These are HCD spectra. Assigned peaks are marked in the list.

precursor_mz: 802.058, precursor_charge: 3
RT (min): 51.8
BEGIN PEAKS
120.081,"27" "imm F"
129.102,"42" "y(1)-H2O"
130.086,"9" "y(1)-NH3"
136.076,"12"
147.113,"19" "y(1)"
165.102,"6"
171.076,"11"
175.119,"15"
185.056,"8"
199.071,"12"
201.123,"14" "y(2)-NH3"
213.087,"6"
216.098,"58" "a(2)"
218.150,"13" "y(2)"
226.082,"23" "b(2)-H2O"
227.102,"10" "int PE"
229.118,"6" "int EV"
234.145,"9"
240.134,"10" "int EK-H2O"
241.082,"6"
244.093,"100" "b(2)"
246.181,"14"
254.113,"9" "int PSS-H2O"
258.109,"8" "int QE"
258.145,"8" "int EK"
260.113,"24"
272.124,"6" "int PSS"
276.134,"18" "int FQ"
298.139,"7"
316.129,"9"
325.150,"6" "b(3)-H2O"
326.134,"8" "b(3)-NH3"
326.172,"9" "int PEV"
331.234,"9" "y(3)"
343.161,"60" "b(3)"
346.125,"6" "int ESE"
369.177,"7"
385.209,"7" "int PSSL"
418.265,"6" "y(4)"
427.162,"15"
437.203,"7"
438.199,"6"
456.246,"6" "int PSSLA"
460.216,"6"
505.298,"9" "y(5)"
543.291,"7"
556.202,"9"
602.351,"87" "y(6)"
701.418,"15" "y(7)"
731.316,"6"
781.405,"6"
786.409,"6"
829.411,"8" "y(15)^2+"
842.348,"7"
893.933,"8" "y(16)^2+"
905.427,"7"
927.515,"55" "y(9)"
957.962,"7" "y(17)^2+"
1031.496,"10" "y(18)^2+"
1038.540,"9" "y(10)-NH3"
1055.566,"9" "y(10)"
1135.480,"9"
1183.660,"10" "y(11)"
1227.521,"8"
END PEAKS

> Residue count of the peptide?
Number of residues: 21.

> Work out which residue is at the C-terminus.
Lysine, K.

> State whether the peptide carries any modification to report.
No.

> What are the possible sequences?
NEVFQESEEEKQPEVPSSLAK (prob. 99%)

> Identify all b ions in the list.
b2 and b3.

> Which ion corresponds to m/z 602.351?
The peak at m/z 602.351 belongs to y(6), i.e. the last 6 residues (PSSLAK), charge 1+.

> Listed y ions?
y1, y2, y3, y4, y5, y6, y7, y9, y10, y11, y15, y16, y17 and y18.

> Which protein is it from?
Protein Niban 1 (NIBAN1, Q9BZQ8), residues 616 to 636.